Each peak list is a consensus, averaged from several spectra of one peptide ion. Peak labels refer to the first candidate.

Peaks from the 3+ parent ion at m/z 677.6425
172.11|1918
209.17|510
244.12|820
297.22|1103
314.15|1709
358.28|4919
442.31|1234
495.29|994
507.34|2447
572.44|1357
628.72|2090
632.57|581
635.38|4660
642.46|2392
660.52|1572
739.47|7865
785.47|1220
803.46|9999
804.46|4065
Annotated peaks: 507.34 y4 | 635.38 y5 | 803.46 y7 | 785.47 y7-18 | 804.46 y7 iso1
Possible identities:
* AINGALEC[+57.0215]NGNNPAQM[+15.9949]NAR (confidence 0.60)
* none of these (confidence 0.40)

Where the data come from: The sample was obtained from Zea mays. The peptide ions were fragmented by HCD. Expect fragment mass errors of up to 0.5 m/z.